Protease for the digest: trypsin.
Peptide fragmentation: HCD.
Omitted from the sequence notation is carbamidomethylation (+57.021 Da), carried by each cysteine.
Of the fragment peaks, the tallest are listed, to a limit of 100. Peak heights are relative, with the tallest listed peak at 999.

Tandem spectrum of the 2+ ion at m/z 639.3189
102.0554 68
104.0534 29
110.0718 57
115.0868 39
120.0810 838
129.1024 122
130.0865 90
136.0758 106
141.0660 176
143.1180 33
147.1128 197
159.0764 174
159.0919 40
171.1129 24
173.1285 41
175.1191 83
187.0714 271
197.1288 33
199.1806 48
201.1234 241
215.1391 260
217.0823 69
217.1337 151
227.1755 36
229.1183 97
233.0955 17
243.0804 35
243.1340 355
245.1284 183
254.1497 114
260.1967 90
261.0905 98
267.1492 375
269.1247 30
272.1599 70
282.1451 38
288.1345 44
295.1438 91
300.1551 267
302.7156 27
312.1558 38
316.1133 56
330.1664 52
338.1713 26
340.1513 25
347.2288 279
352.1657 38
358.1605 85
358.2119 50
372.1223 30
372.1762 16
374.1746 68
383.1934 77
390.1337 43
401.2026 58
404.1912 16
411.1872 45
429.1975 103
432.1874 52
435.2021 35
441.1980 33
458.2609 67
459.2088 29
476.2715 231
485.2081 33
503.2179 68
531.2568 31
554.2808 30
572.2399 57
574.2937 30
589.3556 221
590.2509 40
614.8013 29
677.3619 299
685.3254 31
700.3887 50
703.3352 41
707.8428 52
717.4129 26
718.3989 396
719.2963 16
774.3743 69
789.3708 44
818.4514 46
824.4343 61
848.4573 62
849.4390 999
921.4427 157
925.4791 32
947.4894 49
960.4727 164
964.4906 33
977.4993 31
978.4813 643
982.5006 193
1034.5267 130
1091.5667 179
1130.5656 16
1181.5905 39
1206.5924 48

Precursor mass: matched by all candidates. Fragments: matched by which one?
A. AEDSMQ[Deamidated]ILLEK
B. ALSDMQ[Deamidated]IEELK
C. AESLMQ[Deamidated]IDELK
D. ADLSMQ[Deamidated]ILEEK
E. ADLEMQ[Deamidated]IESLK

Candidate E, ADLEMQ[Deamidated]IESLK.

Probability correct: 99%
Ion assignments: y7 (849.4390) | y8 (978.4813) | y6 (718.3989) | internal LE (243.1340) | y3 (347.2288) | b2 (187.0714) | b3 (300.1551) | internal LE-CO (215.1391) | internal SL (201.1234) | y4 (476.2715) | y5 (589.3556) | y1 (147.1128) | y9 (1091.5667) | a2 (159.0764) | y8-H2O (960.4727) | y1-H2O (129.1024) | b4 (429.1975) | internal EM (261.0905) | internal DL (229.1183) | y1-NH3 (130.0865) | y2 (260.1967) | internal DLE (358.1605) | a3 (272.1599) | internal ES (217.0823) | E immonium (102.0554) | internal LEM (374.1746) | internal LEMQ[Deamidated] (503.2179) | y4-H2O (458.2609) | a4 (401.2026) | internal IES (330.1664) | y6-H2O (700.3887) | y10 (1206.5924) | b4-H2O (411.1872) | internal EMQ[Deamidated] (390.1337) | internal SL-CO (173.1285) | b3-H2O (282.1451) | internal IES-H2O (312.1558) | internal EM-H2O (243.0804) | internal EMQ[Deamidated]-H2O (372.1223) | M immonium (104.0534) | internal Q[Deamidated]IES (459.2088) | internal DLE-H2O (340.1513) | internal EM-CO (233.0955) | internal Q[Deamidated]IE (372.1762)